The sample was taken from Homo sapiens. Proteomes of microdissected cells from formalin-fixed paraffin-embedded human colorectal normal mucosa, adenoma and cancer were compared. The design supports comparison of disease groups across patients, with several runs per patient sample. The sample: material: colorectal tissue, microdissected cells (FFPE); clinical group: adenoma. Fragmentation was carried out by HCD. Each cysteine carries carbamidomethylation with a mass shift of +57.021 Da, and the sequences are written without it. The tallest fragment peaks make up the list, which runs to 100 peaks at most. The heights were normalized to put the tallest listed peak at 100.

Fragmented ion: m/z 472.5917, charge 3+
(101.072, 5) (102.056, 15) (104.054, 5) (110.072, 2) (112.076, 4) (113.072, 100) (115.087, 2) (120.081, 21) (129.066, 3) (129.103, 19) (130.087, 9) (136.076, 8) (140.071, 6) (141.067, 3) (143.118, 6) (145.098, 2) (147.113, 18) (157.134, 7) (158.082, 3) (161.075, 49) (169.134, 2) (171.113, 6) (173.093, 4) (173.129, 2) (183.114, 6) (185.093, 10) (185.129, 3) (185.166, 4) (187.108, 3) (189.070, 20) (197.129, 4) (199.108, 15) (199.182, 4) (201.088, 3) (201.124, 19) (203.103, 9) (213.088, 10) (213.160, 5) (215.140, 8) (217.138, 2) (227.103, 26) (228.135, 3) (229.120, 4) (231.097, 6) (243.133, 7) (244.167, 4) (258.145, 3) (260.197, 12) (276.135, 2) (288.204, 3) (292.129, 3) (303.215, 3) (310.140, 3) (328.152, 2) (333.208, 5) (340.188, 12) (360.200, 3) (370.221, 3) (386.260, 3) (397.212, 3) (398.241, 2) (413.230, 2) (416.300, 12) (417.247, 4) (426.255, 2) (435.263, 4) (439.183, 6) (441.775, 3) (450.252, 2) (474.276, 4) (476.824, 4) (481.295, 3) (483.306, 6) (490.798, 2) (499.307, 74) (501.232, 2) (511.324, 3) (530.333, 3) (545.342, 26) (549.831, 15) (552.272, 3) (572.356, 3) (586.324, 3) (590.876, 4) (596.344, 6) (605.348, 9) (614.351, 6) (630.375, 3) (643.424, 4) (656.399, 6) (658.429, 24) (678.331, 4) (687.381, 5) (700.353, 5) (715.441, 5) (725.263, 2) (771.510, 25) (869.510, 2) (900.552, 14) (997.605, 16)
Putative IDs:
  GMETPELIELRK	99%
Modifications: none
Chemical formula: C61H106N16O20S
Share of listed intensity explained: 44%
From protein: Splicing factor 3B subunit 2 (SF3B2, Q13435)
Position in protein: 757-768
Taxon: Homo sapiens
Observed mass: 1414.753 Da
Order not shown by the fragments: G1-M2
Peak identities: {"147.11": "y1", "303.22": "y2", "416.30": "y3", "545.34": "y4", "658.43": "y5", "771.51": "y6", "386.26": "y6 2+", "900.55": "y7", "997.61": "y8", "499.31": "y8 2+", "549.83": "y9 2+", "614.35": "y10 2+", "189.07": "b2", "129.10": "y1-H2O", "130.09": "y1-NH3", "441.78": "y7-H2O 2+", "490.80": "y8-NH3 2+", "605.35": "y10-H2O 2+", "161.08": "a2", "310.14": "int. ETP-H2O", "328.15": "int. ETP", "340.19": "int. PEL", "102.06": "imm(E)", "104.05": "imm(M)"}